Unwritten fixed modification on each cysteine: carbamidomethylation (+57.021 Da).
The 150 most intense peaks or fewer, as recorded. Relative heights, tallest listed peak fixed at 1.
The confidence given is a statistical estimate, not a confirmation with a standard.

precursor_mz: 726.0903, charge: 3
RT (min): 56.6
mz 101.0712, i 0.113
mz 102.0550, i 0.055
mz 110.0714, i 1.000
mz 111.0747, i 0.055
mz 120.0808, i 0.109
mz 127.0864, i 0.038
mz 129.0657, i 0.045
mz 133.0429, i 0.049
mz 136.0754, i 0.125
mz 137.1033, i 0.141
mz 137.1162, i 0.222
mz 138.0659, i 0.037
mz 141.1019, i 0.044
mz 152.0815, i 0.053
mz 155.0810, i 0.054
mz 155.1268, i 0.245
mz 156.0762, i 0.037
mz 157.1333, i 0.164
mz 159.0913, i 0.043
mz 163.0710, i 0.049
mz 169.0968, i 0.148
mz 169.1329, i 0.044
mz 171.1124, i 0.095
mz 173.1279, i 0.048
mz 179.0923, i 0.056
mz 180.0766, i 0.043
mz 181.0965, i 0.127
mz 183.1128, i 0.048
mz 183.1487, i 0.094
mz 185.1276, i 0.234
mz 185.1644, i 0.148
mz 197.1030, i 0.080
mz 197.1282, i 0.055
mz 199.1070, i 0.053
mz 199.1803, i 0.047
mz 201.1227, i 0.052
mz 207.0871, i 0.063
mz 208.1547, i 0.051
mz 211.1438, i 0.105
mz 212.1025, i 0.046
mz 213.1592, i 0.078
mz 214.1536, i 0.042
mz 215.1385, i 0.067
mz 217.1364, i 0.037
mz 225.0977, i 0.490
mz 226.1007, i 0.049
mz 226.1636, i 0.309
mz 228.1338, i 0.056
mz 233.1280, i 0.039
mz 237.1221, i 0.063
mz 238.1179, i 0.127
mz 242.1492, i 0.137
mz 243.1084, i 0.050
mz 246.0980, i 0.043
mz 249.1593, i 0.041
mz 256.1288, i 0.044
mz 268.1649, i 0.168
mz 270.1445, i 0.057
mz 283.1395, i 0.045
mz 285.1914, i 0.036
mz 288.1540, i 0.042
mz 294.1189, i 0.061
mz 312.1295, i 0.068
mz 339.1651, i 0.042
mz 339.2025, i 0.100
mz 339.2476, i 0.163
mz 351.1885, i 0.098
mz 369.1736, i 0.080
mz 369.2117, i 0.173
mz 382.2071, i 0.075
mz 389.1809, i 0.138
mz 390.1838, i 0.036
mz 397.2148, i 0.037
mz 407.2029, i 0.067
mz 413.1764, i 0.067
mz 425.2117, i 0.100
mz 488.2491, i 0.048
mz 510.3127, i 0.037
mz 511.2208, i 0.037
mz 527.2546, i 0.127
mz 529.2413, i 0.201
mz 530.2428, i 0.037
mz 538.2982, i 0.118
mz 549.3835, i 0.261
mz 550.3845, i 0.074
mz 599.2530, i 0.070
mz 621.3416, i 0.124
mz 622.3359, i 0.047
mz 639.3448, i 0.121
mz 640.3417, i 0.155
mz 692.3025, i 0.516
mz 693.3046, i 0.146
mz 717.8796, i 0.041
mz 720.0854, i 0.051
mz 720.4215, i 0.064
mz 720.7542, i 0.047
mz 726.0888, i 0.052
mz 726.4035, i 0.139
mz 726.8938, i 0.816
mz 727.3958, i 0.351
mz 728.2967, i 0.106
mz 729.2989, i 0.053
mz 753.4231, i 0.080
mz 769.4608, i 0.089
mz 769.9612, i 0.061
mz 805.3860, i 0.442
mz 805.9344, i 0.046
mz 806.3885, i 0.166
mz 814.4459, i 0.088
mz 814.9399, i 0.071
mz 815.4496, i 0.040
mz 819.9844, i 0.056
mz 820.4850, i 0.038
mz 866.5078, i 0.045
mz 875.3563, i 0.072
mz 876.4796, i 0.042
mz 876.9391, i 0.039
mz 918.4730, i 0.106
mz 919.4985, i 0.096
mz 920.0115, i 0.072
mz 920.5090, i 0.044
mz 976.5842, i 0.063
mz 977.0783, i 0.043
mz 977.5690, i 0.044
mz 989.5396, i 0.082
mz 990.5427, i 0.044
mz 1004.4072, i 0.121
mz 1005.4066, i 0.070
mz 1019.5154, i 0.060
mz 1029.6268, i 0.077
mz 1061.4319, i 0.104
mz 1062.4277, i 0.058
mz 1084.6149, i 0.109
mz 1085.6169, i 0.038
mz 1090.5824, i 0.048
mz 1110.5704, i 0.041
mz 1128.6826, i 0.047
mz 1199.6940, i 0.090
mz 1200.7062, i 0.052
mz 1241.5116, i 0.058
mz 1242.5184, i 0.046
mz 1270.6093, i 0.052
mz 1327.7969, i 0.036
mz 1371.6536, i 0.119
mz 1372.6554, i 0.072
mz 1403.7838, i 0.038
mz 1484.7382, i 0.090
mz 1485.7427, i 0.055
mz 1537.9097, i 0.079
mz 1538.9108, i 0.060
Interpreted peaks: 155.1268 -> y1, 226.1636 -> y2, 339.2476 -> y3, 549.3835 -> y5, 1128.6826 -> y10, 1537.9097 -> y14, 769.4608 -> y14++, 819.9844 -> y15++, 976.5842 -> y18++, 225.0977 -> b2, 312.1295 -> b3, 425.2117 -> b4, 538.2982 -> b5, 639.3448 -> b6, 814.4459 -> b15++, 137.1162 -> y1-H2O, 208.1547 -> y2-H2O, 207.0871 -> b2-H2O, 294.1189 -> b3-H2O, 407.2029 -> b4-H2O, 805.9344 -> b15-NH3++, 197.1030 -> a2, 720.0854 -> parent-H2O+++, 726.0888 -> parent+++, 242.1492 -> int. AVA, 270.1445 -> int. SSL-H2O, 288.1540 -> int. SSL, 339.2025 -> int. PLQ, 101.0712 -> immonium Q, 110.0714 -> immonium H, 111.0747 -> immonium H M+1, 226.1007 -> b2 M+1, 550.3845 -> y5 M+1, 720.4215 -> parent-H2O+++ M+1, 720.7542 -> parent-H2O+++ M+2, 769.9612 -> y14++ M+1, 820.4850 -> y15++ M+1, 977.0783 -> y18++ M+1, 1538.9108 -> y14 M+1
Sequence: HSSLITPLQAVAQR[Label:13C(6)15N(4)]DPIIAK[Label:13C(6)15N(2)] 99%
Modifications: a heavy SILAC label on R14 and a heavy SILAC label on K20 | Monoisotopic mass: 2175.2495 Da | Mass error: -0.2 ppm | Protein: DNA-dependent protein kinase catalytic subunit (PRKDC, P78527) | Protein's organism: Homo sapiens

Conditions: Organism(s): Homo sapiens. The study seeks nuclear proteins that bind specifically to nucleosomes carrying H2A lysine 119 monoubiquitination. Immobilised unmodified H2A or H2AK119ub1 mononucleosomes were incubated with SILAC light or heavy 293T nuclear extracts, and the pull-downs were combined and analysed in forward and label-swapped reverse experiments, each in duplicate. The sample: strain: HEK293T; material: nuclear extract pull-down; extract: mononucleosome pull-down, in-gel digest; bait: H2AK119ub1 mononucleosome and unmodified H2A mononucleosome mixed. Protein digestion was performed with trypsin. These are HCD spectra acquired on Q Exactive.